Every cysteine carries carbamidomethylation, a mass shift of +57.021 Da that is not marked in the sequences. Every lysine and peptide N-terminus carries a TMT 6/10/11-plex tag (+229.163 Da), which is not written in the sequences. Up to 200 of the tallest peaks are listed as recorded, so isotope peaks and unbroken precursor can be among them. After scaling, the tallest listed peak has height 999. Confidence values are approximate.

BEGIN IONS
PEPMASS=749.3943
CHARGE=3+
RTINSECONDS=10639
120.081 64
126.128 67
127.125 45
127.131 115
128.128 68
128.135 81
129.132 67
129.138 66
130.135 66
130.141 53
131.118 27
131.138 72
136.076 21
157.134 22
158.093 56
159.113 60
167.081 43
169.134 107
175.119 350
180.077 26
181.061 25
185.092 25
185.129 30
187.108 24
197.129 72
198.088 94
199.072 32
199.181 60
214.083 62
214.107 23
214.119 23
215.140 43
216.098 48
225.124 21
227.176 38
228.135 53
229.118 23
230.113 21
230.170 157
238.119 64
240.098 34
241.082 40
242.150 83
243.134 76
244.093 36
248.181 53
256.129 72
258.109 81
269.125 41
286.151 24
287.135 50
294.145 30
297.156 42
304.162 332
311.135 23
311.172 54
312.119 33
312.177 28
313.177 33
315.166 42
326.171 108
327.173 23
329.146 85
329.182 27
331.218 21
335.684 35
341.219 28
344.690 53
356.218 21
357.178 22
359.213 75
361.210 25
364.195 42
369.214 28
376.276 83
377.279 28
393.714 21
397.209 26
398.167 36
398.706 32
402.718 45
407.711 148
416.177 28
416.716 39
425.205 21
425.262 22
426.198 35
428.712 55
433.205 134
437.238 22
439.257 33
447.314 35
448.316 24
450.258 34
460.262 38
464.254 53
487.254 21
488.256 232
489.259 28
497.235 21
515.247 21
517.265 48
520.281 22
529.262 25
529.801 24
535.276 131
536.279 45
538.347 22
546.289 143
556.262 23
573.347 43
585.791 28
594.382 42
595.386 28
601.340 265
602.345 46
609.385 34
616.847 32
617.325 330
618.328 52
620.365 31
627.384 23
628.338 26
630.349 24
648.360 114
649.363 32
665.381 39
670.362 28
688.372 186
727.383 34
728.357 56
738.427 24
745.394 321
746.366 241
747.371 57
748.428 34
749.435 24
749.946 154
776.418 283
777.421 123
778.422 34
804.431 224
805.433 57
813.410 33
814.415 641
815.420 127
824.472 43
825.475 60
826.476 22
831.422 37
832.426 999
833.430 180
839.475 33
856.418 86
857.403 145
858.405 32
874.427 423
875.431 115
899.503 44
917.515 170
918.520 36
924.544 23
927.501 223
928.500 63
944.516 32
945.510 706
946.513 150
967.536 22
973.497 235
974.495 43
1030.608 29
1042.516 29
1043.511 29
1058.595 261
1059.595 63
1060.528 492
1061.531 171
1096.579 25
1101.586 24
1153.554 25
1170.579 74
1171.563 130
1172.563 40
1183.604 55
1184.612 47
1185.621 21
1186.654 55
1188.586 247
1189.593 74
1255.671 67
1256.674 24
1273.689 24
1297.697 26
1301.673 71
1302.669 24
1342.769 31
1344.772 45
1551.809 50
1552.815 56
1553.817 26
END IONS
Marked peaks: 126.13 -> reporter, 127.13 -> reporter, 127.13 -> reporter, 128.13 -> reporter, 128.14 -> reporter, 129.13 -> reporter, 129.14 -> reporter, 130.14 -> reporter, 130.14 -> reporter, 131.14 -> reporter, 157.13 -> int. AL-28, 158.09 -> y1-17, 159.11 -> int. SV-28, 175.12 -> y1, 185.13 -> int. AL, 187.11 -> int. SV, 198.09 -> int. QS-18, 199.18 -> int. LL-28, 215.14 -> int. EL-28, 216.10 -> int. QS, 225.12 -> int. EL-18, 227.18 -> int. LL, 228.14 -> int. VQ, 230.11 -> int. QE-28, 230.17 -> tag ion, 240.10 -> int. QE-18, 242.15 -> int. LQ, 243.13 -> int. EL, 258.11 -> int. QE, 286.15 -> y2-18, 287.14 -> y2-17, 297.16 -> int. QSV-18, 304.16 -> y2, 311.14 -> int. QEA-18, 311.17 -> int. LQS-18, 315.17 -> int. QSV, 329.15 -> int. QEA, 329.18 -> int. LQS, 331.22 -> a1, 357.18 -> int. VQE, 359.21 -> b1, 416.18 -> y3-17, 428.71 -> y7-18^2+, 433.21 -> y3, 460.26 -> a2, 487.25 -> y8^2+, 488.26 -> b2, 489.26 -> b2 isotope, 529.26 -> y4-17, 546.29 -> y4, 573.35 -> a3, 585.79 -> y10-18^2+, 601.34 -> b3, 602.35 -> b3 isotope, 617.33 -> y5, 618.33 -> y5 isotope, 670.36 -> b4-18, 688.37 -> b4, 727.38 -> b5-18, 728.36 -> y6-18, 745.39 -> b5, 746.37 -> y6, 747.37 -> y6 isotope, 804.43 -> a6, 805.43 -> a6 isotope, 814.42 -> b6-18, 815.42 -> b6-18 isotope, 832.43 -> b6, 833.43 -> b6 isotope, 856.42 -> y7-18, 857.40 -> y7-17, 858.41 -> y7-17 isotope, 874.43 -> y7, 875.43 -> y7 isotope, 917.52 -> a7, 918.52 -> a7 isotope, 927.50 -> b7-18, 928.50 -> b7-18 isotope, 945.51 -> b7, 946.51 -> b7 isotope, 973.50 -> y8, 974.50 -> y8 isotope, 1042.52 -> y9-18, 1043.51 -> y9-17, 1058.60 -> b8, 1059.60 -> b8 isotope, 1060.53 -> y9, 1061.53 -> y9 isotope, 1170.58 -> y10-18, 1171.56 -> y10-17, 1172.56 -> y10-17 isotope, 1186.65 -> b9, 1188.59 -> y10, 1189.59 -> y10 isotope, 1255.67 -> b10-18, 1256.67 -> b10-18 isotope, 1273.69 -> b10, 1301.67 -> y11, 1302.67 -> y11 isotope
Matches: {"EELSGSLLQSVQEALEER": 0.99}
Mods: only the fixed ones | Molecular formula: C92[13C]4H161N24[15N]O36 | Theoretical neutral mass: 2245.1641 Da | Precursor error: -1.3 ppm | Bonds covered: 17 of 17 | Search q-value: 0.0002 | Organism: Homo sapiens | Precursor neutral mass: 2245.161 Da | Order not fixed by the main ion series: none

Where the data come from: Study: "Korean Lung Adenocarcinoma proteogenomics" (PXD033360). Taxon: Homo sapiens. Recorded for this sample: material: lung tissue; clinical group: never-smoker lung adenocarcinoma without EGFR or ALK alteration; extract: tryptic peptides, high-pH reversed-phase fraction, global proteome; fraction: 10. enzyme=trypsin. The peptide ions were fragmented by HCD; the mass spectrometer was Q Exactive.